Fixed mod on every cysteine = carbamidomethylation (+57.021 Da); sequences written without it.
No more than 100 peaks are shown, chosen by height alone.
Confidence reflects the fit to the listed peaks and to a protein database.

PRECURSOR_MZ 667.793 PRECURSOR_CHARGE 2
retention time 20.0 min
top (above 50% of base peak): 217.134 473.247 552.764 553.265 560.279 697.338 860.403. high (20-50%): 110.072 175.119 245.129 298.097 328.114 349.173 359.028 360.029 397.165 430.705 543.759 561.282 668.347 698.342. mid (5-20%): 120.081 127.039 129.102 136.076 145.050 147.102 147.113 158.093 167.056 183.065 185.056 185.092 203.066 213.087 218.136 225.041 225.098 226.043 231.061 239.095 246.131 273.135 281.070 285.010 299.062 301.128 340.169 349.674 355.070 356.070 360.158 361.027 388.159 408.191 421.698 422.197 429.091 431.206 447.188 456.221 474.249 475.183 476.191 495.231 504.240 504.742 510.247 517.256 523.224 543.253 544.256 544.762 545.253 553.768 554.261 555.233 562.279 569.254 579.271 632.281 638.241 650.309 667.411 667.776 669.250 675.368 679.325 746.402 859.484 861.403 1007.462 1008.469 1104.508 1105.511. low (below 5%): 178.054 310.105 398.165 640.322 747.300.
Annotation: y1 +R = 175.119, y4 +PSN = 473.247, y5 +S = 560.279, y6 +H = 697.338, y6^2 = 349.173, y7 +Y = 860.403, y7^2 = 430.705, y8 +F = 1007.462, y8^2 = 504.240, y9^2 +P = 552.764, b2 +DD = 231.061, b3 +P = 328.114, b4 +F = 475.183, b5 +Y = 638.241, b6^2 +H = 388.159, y1-NH3 = 158.093, y4-NH3 = 456.221, y5-NH3 = 543.253, y6-H2O = 679.325, y6-H2O^2 = 340.169, y7-H2O^2 = 421.698, y8-H2O^2 = 495.231, y9-H2O^2 = 543.759, b3-H2O = 310.105, a2 = 203.066, a4 = 447.188, internal SP = 185.092, internal DP = 213.087, internal PF-CO = 217.134, internal HS = 225.098, internal PF = 245.129, internal YH-CO = 273.135, internal YH = 301.128, internal DPF = 360.158, internal PFY = 408.191, internal PFYH = 545.253, internal PFYHS = 632.281, imm. H = 110.072, imm. F = 120.081, imm. Y = 136.076, internal PF-CO iso1 = 218.136, internal PF iso1 = 246.131, y6^2 iso1 = 349.674, y7-H2O^2 iso1 = 422.197, y7^2 iso1 = 431.206, y4 iso1 = 474.249, b4 iso1 = 476.191, y8^2 iso1 = 504.742, y9-H2O^2 iso1 = 544.256, y9-H2O^2 iso2 = 544.762, y9^2 iso1 = 553.265, y9^2 iso2 = 553.768, y5 iso1 = 561.282, y6 iso1 = 698.342, y7 iso1 = 861.403, y8 iso1 = 1008.469
Suggested sequence: DDPFYHSPSNR, probability 0.99
Precursor neutral mass: 1333.571 Da
Order not fixed by the main ion series: P8-N10

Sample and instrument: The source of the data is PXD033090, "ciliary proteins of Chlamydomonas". organism=Chlamydomonas reinhardtii. Sample details: strain: 21gr (CC-1690, mt+); genotype: wild type; material: cilia. Protease for the digest: trypsin. Mass spectrometer: Q Exactive HF. Fragmentation method: HCD.